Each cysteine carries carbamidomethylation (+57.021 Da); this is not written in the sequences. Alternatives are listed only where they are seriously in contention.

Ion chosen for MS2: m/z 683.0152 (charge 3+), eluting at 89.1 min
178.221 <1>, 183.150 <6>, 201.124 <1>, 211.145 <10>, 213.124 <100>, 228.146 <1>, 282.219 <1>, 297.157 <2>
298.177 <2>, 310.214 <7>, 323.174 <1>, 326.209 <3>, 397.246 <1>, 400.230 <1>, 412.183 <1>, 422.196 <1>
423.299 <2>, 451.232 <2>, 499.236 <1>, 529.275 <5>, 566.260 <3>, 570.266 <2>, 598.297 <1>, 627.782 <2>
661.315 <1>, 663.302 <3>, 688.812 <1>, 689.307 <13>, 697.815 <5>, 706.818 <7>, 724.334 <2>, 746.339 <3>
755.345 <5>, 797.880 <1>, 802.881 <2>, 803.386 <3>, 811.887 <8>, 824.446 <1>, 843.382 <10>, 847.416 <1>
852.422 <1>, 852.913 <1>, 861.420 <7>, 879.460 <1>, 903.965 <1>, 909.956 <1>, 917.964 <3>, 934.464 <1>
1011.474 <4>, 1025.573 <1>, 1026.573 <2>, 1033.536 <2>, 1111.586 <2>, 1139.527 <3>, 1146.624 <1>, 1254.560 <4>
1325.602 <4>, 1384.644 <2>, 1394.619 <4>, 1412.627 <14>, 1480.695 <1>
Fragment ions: 213.124: y2; 1412.627: b14; 689.307: b6; 843.382: b8; 211.145: internal-PL; 811.887: b16^2+; 706.818: b14^2+; 861.420: b17^2+; 310.214: internal-PLV; 183.150: internal-PL-CO; 697.815: b14-H2O^2+; 755.345: b15^2+; 529.275: b5; 1394.619: b14-H2O; 1011.474: b10; 1325.602: b13; 1254.560: b12; 663.302: b13^2+; 326.209: y3; 746.339: b15-H2O^2+; 1139.527: b11; 803.386: b16-H2O^2+ iso1; 566.260: internal-PGPAQD; 917.964: b18^2+; 451.232: internal-PGPAQ; 298.177: internal-SPL; 802.881: b16-H2O^2+; 570.266: b11^2+; 627.782: b12^2+; 297.157: internal-PAQ; 423.299: internal-PLVL; 852.913: b17-NH3^2+; 661.315: a6; 412.183: internal-PAQD; 852.422: b17-H2O^2+; 397.246: internal-SPLV; 323.174: internal-PGPA; 400.230: b4; 422.196: b8^2+; 228.146: b2
Best hit: ARTAECPGPAQDASPLVLPP
Posterior probability: 99%
PTMs: only the fixed ones | Elemental formula: C88H143N25O29S | Precursor error: +1.6 ppm | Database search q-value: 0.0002 | Protein's organism: Macaca mulatta | Stretches of unproven order: A1-R2, T3-A4, P7-G8, P9-A10

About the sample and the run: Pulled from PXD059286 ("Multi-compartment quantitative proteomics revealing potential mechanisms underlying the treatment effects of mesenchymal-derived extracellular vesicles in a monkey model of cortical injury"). The sample under study is from Macaca mulatta. The sample: material: depleted plasma; health: cortical injury of primary motor cortex; time: 14 days after injury (before second infusion). The proteins had been digested by trypsin. Instrument = Orbitrap Fusion Lumos; fragmentation = HCD.